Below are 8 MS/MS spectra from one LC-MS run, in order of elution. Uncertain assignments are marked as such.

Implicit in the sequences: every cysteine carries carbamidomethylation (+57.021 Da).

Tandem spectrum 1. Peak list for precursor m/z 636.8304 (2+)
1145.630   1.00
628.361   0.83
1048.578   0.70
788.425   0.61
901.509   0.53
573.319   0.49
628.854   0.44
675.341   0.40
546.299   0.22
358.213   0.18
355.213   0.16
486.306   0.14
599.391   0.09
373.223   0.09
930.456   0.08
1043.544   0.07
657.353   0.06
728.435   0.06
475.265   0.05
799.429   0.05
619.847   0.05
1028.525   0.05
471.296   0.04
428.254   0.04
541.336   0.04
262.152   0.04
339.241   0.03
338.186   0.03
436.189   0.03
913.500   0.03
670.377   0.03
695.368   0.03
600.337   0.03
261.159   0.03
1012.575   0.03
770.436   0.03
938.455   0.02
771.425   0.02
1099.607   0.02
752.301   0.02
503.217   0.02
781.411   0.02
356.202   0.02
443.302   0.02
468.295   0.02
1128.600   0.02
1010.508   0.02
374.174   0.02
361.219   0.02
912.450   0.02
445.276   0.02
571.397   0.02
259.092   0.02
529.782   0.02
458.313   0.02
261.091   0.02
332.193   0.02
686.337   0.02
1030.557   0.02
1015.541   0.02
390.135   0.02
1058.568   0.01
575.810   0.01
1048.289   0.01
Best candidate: LMEELGKEIPN
Confidence: moderate
Observed mass: 1271.646 Da
Ions assigned:
1145.630   1.00 [?]
628.361   0.83 [?]
1048.578   0.70 [?]
788.425   0.61 [?]
901.509   0.53 [?]
573.319   0.49 [?]
628.854   0.44 [?]
675.341   0.40 [?]
546.299   0.22 [?]
358.213   0.18 [?]
355.213   0.16 [?]
486.306   0.14 [?]
599.391   0.09 [?]
373.223   0.09 [?]
930.456   0.08 [b8+]
1043.544   0.07 [b9+]
657.353   0.06 [y6+]
728.435   0.06 [?]
475.265   0.05 [?]
799.429   0.05 [?]
619.847   0.05 [?]
1028.525   0.05 [y9+]
471.296   0.04 [?]
428.254   0.04 [?]
541.336   0.04 [?]
262.152   0.04 [?]
339.241   0.03 [?]
338.186   0.03 [?]
436.189   0.03 [?]
913.500   0.03 [?]
670.377   0.03 [?]
695.368   0.03 [?]
600.337   0.03 [y5+]
261.159   0.03 [?]
1012.575   0.03 [?]
770.436   0.03 [y7+]
938.455   0.02 [?]
771.425   0.02 [?]
1099.607   0.02 [?]
752.301   0.02 [?]
503.217   0.02 [b4+]
781.411   0.02 [?]
356.202   0.02 [?]
443.302   0.02 [?]
468.295   0.02 [?]
1128.600   0.02 [?]
1010.508   0.02 [y9-H2O+]
374.174   0.02 [b3+]
361.219   0.02 [?]
912.450   0.02 [b8-H2O+]
445.276   0.02 [?]
571.397   0.02 [?]
259.092   0.02 [?]
529.782   0.02 [?]
458.313   0.02 [?]
261.091   0.02 [?]
332.193   0.02 [?]
686.337   0.02 [?]
1030.557   0.02 [?]
1015.541   0.02 [a9+]
390.135   0.02 [?]
1058.568   0.01 [?]
575.810   0.01 [?]
1048.289   0.01 [?]

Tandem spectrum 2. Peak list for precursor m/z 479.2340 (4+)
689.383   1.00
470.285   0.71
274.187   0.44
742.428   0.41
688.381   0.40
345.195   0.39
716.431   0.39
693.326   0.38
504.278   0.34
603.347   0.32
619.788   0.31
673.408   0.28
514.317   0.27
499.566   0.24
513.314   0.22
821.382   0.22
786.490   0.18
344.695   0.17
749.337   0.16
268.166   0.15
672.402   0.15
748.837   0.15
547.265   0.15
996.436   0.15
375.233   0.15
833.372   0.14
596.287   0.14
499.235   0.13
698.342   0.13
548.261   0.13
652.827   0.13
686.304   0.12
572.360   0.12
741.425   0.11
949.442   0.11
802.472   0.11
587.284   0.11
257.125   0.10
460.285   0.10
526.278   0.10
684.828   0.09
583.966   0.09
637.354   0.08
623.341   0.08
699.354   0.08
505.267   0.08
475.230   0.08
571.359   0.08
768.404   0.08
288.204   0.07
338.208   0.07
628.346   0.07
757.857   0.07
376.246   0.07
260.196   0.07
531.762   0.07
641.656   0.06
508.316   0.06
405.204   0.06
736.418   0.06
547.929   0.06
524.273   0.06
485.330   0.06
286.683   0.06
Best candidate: TGIGAQFGGKYFCHDVR picked at isotope +1
Confidence: very strong
Mods: only the fixed ones; Monoisotopic mass: 1911.9050 Da; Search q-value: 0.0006; Observed mass: 1912.907 Da (M+1 peak); Order not fixed by the main ion series: T1-I3, G4-Q6, G8-K10, H14-D15, V16-R17
Ions assigned:
689.383   1.00 [?]
470.285   0.71 [?]
274.187   0.44 [y2+]
742.428   0.41 [?]
688.381   0.40 [?]
345.195   0.39 [?]
716.431   0.39 [?]
693.326   0.38 [y11++]
504.278   0.34 [?]
603.347   0.32 [?]
619.788   0.31 [y10++]
673.408   0.28 [?]
514.317   0.27 [?]
499.566   0.24 [?]
513.314   0.22 [?]
821.382   0.22 [y14++]
786.490   0.18 [?]
344.695   0.17 [?]
749.337   0.16 [y12-NH3++ iso1]
268.166   0.15 [?]
672.402   0.15 [?]
748.837   0.15 [y12-NH3++]
547.265   0.15 [?]
996.436   0.15 [y7+]
375.233   0.15 [?]
833.372   0.14 [y6+]
596.287   0.14 [?]
499.235   0.13 [?]
698.342   0.13 [?]
548.261   0.13 [y14+++ iso1]
652.827   0.13 [?]
686.304   0.12 [y5+]
572.360   0.12 [?]
741.425   0.11 [?]
949.442   0.11 [?]
802.472   0.11 [?]
587.284   0.11 [?]
257.125   0.10 [?]
460.285   0.10 [?]
526.278   0.10 [y4+]
684.828   0.09 [?]
583.966   0.09 [?]
637.354   0.08 [?]
623.341   0.08 [?]
699.354   0.08 [?]
505.267   0.08 [?]
475.230   0.08 [?]
571.359   0.08 [?]
768.404   0.08 [?]
288.204   0.07 [?]
338.208   0.07 [?]
628.346   0.07 [?]
757.857   0.07 [?]
376.246   0.07 [?]
260.196   0.07 [?]
531.762   0.07 [?]
641.656   0.06 [?]
508.316   0.06 [?]
405.204   0.06 [?]
736.418   0.06 [?]
547.929   0.06 [y14+++]
524.273   0.06 [?]
485.330   0.06 [?]
286.683   0.06 [?]

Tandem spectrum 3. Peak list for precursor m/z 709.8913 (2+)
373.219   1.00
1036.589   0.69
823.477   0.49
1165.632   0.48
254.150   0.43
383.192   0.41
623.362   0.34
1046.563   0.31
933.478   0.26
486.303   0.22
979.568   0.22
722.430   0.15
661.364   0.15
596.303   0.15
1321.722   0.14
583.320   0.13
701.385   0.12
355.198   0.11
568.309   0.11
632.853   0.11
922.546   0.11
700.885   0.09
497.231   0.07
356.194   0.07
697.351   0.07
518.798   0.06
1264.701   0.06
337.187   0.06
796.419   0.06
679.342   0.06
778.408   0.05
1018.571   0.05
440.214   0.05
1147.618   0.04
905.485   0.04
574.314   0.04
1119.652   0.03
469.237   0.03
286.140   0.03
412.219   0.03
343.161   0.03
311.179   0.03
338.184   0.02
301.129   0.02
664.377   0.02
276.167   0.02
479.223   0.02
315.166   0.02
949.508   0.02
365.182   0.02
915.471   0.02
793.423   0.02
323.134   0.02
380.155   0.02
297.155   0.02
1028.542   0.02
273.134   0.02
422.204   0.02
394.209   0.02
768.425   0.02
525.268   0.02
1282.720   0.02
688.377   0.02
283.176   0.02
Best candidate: PGVEGGVTVHIPTR
Confidence: very strong
Mods: none; Monoisotopic mass: 1417.7678 Da; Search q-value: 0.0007; Observed mass: 1417.768 Da; Order not fixed by the main ion series: T13-R14
Ions assigned:
373.219   1.00 [y3+]
1036.589   0.69 [y10+]
823.477   0.49 [y7+]
1165.632   0.48 [y11+]
254.150   0.43 [b3+]
383.192   0.41 [b4+]
623.362   0.34 [y5+]
1046.563   0.31 [b11+]
933.478   0.26 [b10+]
486.303   0.22 [y4+]
979.568   0.22 [y9+]
722.430   0.15 [y6+]
661.364   0.15 [y13++]
596.303   0.15 [b7+]
1321.722   0.14 [y13+]
583.320   0.13 [y11++]
701.385   0.12 [p-H2O++ iso1]
355.198   0.11 [a4+]
568.309   0.11 [a7+]
632.853   0.11 [y12++]
922.546   0.11 [y8+]
700.885   0.09 [p-H2O++]
497.231   0.07 [b6+]
356.194   0.07 [y3-NH3+]
697.351   0.07 [b8+]
518.798   0.06 [y10++]
1264.701   0.06 [y12+]
337.187   0.06 [?]
796.419   0.06 [b9+]
679.342   0.06 [b8-H2O+]
778.408   0.05 [b9-H2O+]
1018.571   0.05 [y10-H2O+]
440.214   0.05 [b5+]
1147.618   0.04 [y11-H2O+]
905.485   0.04 [a10+]
574.314   0.04 [y11-H2O++]
1119.652   0.03 [?]
469.237   0.03 [a6+]
286.140   0.03 [GVE internal]
412.219   0.03 [a5+]
343.161   0.03 [GVEG internal]
311.179   0.03 [?]
338.184   0.02 [TVH internal]
301.129   0.02 [?]
664.377   0.02 [?]
276.167   0.02 [y2+]
479.223   0.02 [b6-H2O+]
315.166   0.02 [GGVT internal]
949.508   0.02 [?]
365.182   0.02 [b4-H2O+]
915.471   0.02 [b10-H2O+]
793.423   0.02 [?]
323.134   0.02 [?]
380.155   0.02 [?]
297.155   0.02 [?]
1028.542   0.02 [b11-H2O+]
273.134   0.02 [?]
422.204   0.02 [b5-H2O+]
394.209   0.02 [?]
768.425   0.02 [a9+]
525.268   0.02 [?]
1282.720   0.02 [?]
688.377   0.02 [?]
283.176   0.02 [?]

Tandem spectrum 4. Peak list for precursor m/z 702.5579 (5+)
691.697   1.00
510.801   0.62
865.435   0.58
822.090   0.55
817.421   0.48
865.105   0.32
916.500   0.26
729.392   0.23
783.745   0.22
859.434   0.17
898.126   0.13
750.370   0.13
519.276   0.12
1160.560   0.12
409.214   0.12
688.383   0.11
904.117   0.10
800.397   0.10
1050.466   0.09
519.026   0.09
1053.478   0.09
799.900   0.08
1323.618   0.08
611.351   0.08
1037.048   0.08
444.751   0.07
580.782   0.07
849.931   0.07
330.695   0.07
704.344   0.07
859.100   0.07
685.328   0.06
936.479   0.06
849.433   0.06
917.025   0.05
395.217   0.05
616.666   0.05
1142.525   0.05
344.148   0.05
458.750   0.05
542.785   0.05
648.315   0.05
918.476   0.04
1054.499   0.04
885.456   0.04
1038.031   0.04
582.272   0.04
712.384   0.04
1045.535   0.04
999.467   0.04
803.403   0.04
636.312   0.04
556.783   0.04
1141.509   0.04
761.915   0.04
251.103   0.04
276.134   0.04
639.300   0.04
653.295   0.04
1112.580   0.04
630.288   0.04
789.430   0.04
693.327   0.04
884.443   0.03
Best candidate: IDRVGFEVEDYLPEVETRPEDERPRPPVVA
Confidence: strong
Mods: none; Monoisotopic mass: 3507.7634 Da; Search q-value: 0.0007; Species: Myxococcus xanthus; Observed mass: 3507.753 Da; Order not fixed by the main ion series: I1-F6, P13-D21, E22-A30
Ions assigned:
691.697   1.00 [y18+++]
510.801   0.62 [y9++]
865.435   0.58 [y22+++ iso1]
822.090   0.55 [y21+++]
817.421   0.48 [b7+]
865.105   0.32 [y22+++]
916.500   0.26 [b8+]
729.392   0.23 [y19+++]
783.745   0.22 [y20+++]
859.434   0.17 [?]
898.126   0.13 [y23+++]
750.370   0.13 [?]
519.276   0.12 [?]
1160.560   0.12 [b10+]
409.214   0.12 [b7++]
688.383   0.11 [b6+]
904.117   0.10 [?]
800.397   0.10 [b7-NH3+]
1050.466   0.09 [?]
519.026   0.09 [?]
1053.478   0.09 [?]
799.900   0.08 [?]
1323.618   0.08 [b11+]
611.351   0.08 [?]
1037.048   0.08 [y18++]
444.751   0.07 [?]
580.782   0.07 [b10++]
849.931   0.07 [?]
330.695   0.07 [?]
704.344   0.07 [?]
859.100   0.07 [?]
685.328   0.06 [?]
936.479   0.06 [?]
849.433   0.06 [?]
917.025   0.05 [?]
395.217   0.05 [?]
616.666   0.05 [?]
1142.525   0.05 [?]
344.148   0.05 [VED internal]
458.750   0.05 [b8++]
542.785   0.05 [?]
648.315   0.05 [?]
918.476   0.04 [?]
1054.499   0.04 [?]
885.456   0.04 [?]
1038.031   0.04 [?]
582.272   0.04 [?]
712.384   0.04 [?]
1045.535   0.04 [b9+]
999.467   0.04 [?]
803.403   0.04 [?]
636.312   0.04 [?]
556.783   0.04 [?]
1141.509   0.04 [?]
761.915   0.04 [?]
251.103   0.04 [?]
276.134   0.04 [?]
639.300   0.04 [?]
653.295   0.04 [?]
1112.580   0.04 [?]
630.288   0.04 [?]
789.430   0.04 [a7+]
693.327   0.04 [?]
884.443   0.03 [?]

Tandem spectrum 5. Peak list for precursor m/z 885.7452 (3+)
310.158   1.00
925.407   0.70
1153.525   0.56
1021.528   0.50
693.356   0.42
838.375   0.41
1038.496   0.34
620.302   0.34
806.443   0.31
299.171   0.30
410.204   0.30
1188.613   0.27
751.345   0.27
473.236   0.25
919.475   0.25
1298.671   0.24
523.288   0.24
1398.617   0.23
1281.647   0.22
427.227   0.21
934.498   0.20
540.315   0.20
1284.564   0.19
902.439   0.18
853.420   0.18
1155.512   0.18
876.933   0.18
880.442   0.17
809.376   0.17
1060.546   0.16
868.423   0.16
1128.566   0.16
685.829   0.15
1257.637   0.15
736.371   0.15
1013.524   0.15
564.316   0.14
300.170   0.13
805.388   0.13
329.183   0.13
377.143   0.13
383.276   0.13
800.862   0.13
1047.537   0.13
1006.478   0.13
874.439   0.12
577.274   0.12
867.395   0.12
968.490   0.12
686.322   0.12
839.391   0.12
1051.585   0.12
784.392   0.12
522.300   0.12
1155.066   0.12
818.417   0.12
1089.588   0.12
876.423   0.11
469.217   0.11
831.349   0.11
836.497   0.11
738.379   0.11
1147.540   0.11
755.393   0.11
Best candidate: QLGQLSQM[+15.9949]K[+226.0776]NMDLSSMFGGDPK picked at isotope +1
Confidence: strong
Mods: oxidation on M8 and biotinylation on K9; Monoisotopic mass: 2653.2009 Da; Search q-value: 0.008; Species: Myxococcus xanthus; Observed mass: 2654.214 Da (M+1 peak); Order not fixed by the main ion series: Q1-G3, S6-Q7, G18-K22
Ions assigned:
310.158   1.00 [?]
925.407   0.70 [y9+]
1153.525   0.56 [y11+]
1021.528   0.50 [?]
693.356   0.42 [?]
838.375   0.41 [y8+]
1038.496   0.34 [y10+]
620.302   0.34 [y6+]
806.443   0.31 [?]
299.171   0.30 [b3+]
410.204   0.30 [b4-NH3+]
1188.613   0.27 [?]
751.345   0.27 [y7+]
473.236   0.25 [y5+]
919.475   0.25 [?]
1298.671   0.24 [?]
523.288   0.24 [b5-NH3+]
1398.617   0.23 [y13+]
1281.647   0.22 [?]
427.227   0.21 [b4+]
934.498   0.20 [?]
540.315   0.20 [b5+]
1284.564   0.19 [y12+]
902.439   0.18 [b8+]
853.420   0.18 [?]
1155.512   0.18 [?]
876.933   0.18 [?]
880.442   0.17 [?]
809.376   0.17 [?]
1060.546   0.16 [?]
868.423   0.16 [?]
1128.566   0.16 [?]
685.829   0.15 [b10++]
1257.637   0.15 [?]
736.371   0.15 [?]
1013.524   0.15 [?]
564.316   0.14 [?]
300.170   0.13 [?]
805.388   0.13 [?]
329.183   0.13 [QLS internal]
377.143   0.13 [FGGD internal]
383.276   0.13 [?]
800.862   0.13 [?]
1047.537   0.13 [?]
1006.478   0.13 [?]
874.439   0.12 [a8+]
577.274   0.12 [?]
867.395   0.12 [?]
968.490   0.12 [?]
686.322   0.12 [?]
839.391   0.12 [?]
1051.585   0.12 [?]
784.392   0.12 [?]
522.300   0.12 [b5-H2O+]
1155.066   0.12 [?]
818.417   0.12 [?]
1089.588   0.12 [?]
876.423   0.11 [?]
469.217   0.11 [?]
831.349   0.11 [?]
836.497   0.11 [?]
738.379   0.11 [b7-NH3+]
1147.540   0.11 [?]
755.393   0.11 [b7+]

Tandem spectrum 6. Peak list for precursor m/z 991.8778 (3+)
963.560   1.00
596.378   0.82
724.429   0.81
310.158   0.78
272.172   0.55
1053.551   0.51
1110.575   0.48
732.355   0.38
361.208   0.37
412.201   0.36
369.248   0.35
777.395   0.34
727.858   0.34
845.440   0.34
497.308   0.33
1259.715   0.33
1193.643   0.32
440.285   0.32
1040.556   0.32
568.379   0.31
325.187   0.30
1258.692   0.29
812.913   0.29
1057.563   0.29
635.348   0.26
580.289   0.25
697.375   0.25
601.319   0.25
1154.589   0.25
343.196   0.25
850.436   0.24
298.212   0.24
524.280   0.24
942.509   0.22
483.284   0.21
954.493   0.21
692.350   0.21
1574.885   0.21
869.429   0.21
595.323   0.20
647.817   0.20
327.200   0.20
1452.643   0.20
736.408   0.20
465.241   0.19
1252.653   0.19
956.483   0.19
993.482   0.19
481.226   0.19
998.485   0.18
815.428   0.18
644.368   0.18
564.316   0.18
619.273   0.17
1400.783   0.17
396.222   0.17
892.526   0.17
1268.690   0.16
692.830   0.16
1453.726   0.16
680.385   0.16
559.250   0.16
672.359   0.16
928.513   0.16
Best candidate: ALLAAGVQPAAPQVATGGPFVGK[+226.0776]SVVLTGA
Confidence: weak
Observed mass: 2972.612 Da
Ions assigned:
963.560   1.00 [b11+]
596.378   0.82 [b7+]
724.429   0.81 [b8+]
310.158   0.78 [?]
272.172   0.55 [?]
1053.551   0.51 [?]
1110.575   0.48 [?]
732.355   0.38 [?]
361.208   0.37 [y4+]
412.201   0.36 [?]
369.248   0.35 [b4+]
777.395   0.34 [?]
727.858   0.34 [?]
845.440   0.34 [?]
497.308   0.33 [b6+]
1259.715   0.33 [?]
1193.643   0.32 [?]
440.285   0.32 [b5+]
1040.556   0.32 [y9-NH3+]
568.379   0.31 [a7+]
325.187   0.30 [VQP internal]
1258.692   0.29 [y25-H2O++]
812.913   0.29 [?]
1057.563   0.29 [y9+]
635.348   0.26 [?]
580.289   0.25 [?]
697.375   0.25 [?]
601.319   0.25 [?]
1154.589   0.25 [?]
343.196   0.25 [y4-H2O+]
850.436   0.24 [?]
298.212   0.24 [b3+]
524.280   0.24 [?]
942.509   0.22 [?]
483.284   0.21 [?]
954.493   0.21 [?]
692.350   0.21 [?]
1574.885   0.21 [?]
869.429   0.21 [?]
595.323   0.20 [?]
647.817   0.20 [?]
327.200   0.20 [?]
1452.643   0.20 [?]
736.408   0.20 [?]
465.241   0.19 [?]
1252.653   0.19 [?]
956.483   0.19 [?]
993.482   0.19 [?]
481.226   0.19 [?]
998.485   0.18 [?]
815.428   0.18 [?]
644.368   0.18 [?]
564.316   0.18 [PAAPQV internal]
619.273   0.17 [?]
1400.783   0.17 [y12+]
396.222   0.17 [VQPA internal]
892.526   0.17 [b10+]
1268.690   0.16 [?]
692.830   0.16 [?]
1453.726   0.16 [?]
680.385   0.16 [?]
559.250   0.16 [?]
672.359   0.16 [?]
928.513   0.16 [?]

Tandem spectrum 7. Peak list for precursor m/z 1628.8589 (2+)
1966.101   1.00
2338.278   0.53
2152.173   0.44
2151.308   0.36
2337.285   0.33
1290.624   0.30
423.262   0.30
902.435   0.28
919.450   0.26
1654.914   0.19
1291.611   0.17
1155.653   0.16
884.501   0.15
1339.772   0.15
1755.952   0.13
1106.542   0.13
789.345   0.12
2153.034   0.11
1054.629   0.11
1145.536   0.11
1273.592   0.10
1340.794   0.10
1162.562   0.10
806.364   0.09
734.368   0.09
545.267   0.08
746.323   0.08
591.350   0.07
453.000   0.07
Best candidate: GAIGTYENIWGQPLTSDIAITGIGVHPAPPLP picked at isotope +1
Confidence: moderate
Alternative assignments: GAIGTYENIWGQ[+0.9840]PLTSDIAITGIGVHPAPPLP [very weak]
A deamidated peptide is hard to tell from a heavier isotope of the unmodified one.
Species: Myxococcus xanthus; Observed mass: 3255.703 Da (M+1 peak)
Ions assigned for the first candidate:
1966.101   1.00 [y20+]
2338.278   0.53 [y23+ iso1]
2152.173   0.44 [?]
2151.308   0.36 [?]
2337.285   0.33 [y23+]
1290.624   0.30 [b12+]
423.262   0.30 [y4+]
902.435   0.28 [b9-NH3+]
919.450   0.26 [b9+]
1654.914   0.19 [y17+]
1291.611   0.17 [?]
1155.653   0.16 [y12+]
884.501   0.15 [y9+]
1339.772   0.15 [y14+]
1755.952   0.13 [y18+]
1106.542   0.13 [?]
789.345   0.12 [b8-NH3+]
2153.034   0.11 [?]
1054.629   0.11 [?]
1145.536   0.11 [b11-NH3+]
1273.592   0.10 [b12-NH3+]
1340.794   0.10 [?]
1162.562   0.10 [b11+]
806.364   0.09 [b8+]
734.368   0.09 [?]
545.267   0.08 [b6-H2O+]
746.323   0.08 [?]
591.350   0.07 [y6+]
453.000   0.07 [?]

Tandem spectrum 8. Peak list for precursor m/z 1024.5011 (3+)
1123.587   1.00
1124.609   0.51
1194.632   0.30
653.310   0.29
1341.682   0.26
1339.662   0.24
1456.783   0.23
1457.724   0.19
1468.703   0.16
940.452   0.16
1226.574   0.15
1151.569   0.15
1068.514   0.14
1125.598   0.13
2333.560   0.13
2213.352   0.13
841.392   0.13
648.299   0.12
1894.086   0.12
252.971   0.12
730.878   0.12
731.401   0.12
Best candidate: LTDHLTCVGATGLEM[+15.9949]GGFAPFLLAMEFR picked at isotope +1
Confidence: strong
Mods: oxidation on M15; Monoisotopic mass: 3069.4762 Da; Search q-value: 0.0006; Species: Myxococcus xanthus; Observed mass: 3070.481 Da (M+1 peak); Order not fixed by the main ion series: L1-C7, G9-A10, T11-G12, M15-G17, P20-L23, A24-R28
Ions assigned:
1123.587   1.00 [y9+]
1124.609   0.51 [?]
1194.632   0.30 [y10+]
653.310   0.29 [y5+]
1341.682   0.26 [y11+]
1339.662   0.24 [b13+]
1456.783   0.23 [?]
1457.724   0.19 [?]
1468.703   0.16 [b14+]
940.452   0.16 [b8+]
1226.574   0.15 [b12+]
1151.569   0.15 [b11-H2O+]
1068.514   0.14 [b10+]
1125.598   0.13 [?]
2333.560   0.13 [?]
2213.352   0.13 [?]
841.392   0.13 [b7+]
648.299   0.12 [?]
1894.086   0.12 [?]
252.971   0.12 [?]
730.878   0.12 [?]
731.401   0.12 [?]

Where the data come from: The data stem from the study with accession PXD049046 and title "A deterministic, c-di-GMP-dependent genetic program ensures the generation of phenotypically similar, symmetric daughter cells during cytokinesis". This sample is of Myxococcus xanthus origin. The sample: material: cells; treatment: biotin 100 µM and cephalexin 35 µg/ml; time: 4 h; medium: 1% CTT liquid medium; extract: streptavidin enrichment of biotinylated proteins, on-bead tryptic digest. Protein cleavage by trypsin. Run on Orbitrap Exploris 480, fragmented with HCD.